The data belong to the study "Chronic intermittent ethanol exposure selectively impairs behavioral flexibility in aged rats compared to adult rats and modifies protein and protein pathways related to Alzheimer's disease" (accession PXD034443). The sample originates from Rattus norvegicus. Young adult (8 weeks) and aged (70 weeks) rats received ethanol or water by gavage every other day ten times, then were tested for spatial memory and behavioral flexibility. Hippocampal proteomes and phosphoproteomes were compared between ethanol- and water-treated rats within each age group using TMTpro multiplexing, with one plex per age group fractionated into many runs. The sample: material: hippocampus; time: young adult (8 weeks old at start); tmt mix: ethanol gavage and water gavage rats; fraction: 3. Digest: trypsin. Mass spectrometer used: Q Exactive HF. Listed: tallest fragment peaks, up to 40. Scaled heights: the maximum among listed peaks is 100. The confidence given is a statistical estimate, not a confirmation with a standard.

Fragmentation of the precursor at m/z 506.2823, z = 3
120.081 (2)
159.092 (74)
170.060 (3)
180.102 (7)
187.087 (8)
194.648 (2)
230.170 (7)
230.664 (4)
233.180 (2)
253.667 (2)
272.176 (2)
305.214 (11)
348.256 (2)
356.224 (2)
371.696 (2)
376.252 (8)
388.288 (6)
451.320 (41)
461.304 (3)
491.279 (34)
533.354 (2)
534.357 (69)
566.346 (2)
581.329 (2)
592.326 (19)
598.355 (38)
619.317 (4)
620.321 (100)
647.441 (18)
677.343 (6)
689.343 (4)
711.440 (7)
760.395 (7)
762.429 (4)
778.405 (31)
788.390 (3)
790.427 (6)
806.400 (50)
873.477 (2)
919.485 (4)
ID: [TMTpro]-ADEWLM[Oxidation]K[TMTpro]
Confidence: secure, 99%
Modified residues: a TMTpro tag on the N-terminus, oxidation on M6 and a TMTpro tag on K7 | Monoisotopic mass: 1515.8252 Da | Precursor error: -0.1 ppm | Explained intensity: 86% | Bonds covered: 6 of 6
Peak identities:
- y(1), 451.320
- y(2), 598.355
- y(3), 711.440
- y(3)++, 356.224
- b(1), 376.252
- b(2), 491.279
- b(3), 620.321
- b(4), 806.400
- b(5), 919.485
- y(2)-CH4SO, 534.357
- y(2)-NH3, 581.329
- y(3)-CH4SO, 647.441
- b(4)-H2O, 788.390
- a(1), 348.256
- a(3), 592.326
- a(4), 778.405
- imm. W, 159.092
- cleaved tag, 305.214